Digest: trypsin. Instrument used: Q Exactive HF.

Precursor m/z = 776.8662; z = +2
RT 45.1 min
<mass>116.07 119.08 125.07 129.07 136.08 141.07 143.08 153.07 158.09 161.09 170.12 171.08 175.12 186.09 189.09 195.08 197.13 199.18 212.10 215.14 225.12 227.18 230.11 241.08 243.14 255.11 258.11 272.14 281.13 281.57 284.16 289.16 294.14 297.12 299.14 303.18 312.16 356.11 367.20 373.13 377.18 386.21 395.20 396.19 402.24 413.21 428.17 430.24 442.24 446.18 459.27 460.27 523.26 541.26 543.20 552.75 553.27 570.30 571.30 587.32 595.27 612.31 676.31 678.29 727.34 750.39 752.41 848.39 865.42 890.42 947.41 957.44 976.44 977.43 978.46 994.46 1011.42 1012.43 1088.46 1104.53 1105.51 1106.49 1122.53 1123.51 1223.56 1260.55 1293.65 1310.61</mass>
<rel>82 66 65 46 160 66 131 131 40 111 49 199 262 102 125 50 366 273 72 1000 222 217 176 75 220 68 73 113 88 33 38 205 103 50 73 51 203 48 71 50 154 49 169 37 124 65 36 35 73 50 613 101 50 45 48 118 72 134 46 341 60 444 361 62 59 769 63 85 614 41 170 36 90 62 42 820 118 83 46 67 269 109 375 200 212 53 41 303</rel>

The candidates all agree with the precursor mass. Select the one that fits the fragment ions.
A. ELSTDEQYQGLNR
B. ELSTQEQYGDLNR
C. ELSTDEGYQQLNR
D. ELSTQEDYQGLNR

Choice D (ELSTQEDYQGLNR). The b and y ions that match come to 10 for A, 9 for B, 7 for C and 12 for D.

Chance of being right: 0.99
Peaks accounted for: y1 at 175.12, y2 at 289.16, y3 at 402.24, y4 at 459.27, y5 at 587.32, y6 at 750.39, y7 at 865.42, y8 at 994.46, y9 at 1122.53, y10 at 1223.56, y11 at 1310.61, b2 at 243.14, y1-NH3 at 158.09, y2-NH3 at 272.14, y4-NH3 at 442.24, y5-NH3 at 570.30, y7-NH3 at 848.39, y8-H2O at 976.44, y8-NH3 at 977.43, y9-NH3 at 1105.51, y9-H2O 2+ at 552.75, b2-H2O at 225.12, b3-H2O at 312.16, b4-H2O at 413.21, b5-H2O at 541.26, a2 at 215.14, internal-ST-CO at 161.09, internal-ST-H2O at 171.08, internal-QG at 186.09, internal-ST at 189.09, internal-TQ-H2O at 212.10, internal-TQ at 230.11, internal-QE at 258.11, imm Y at 136.08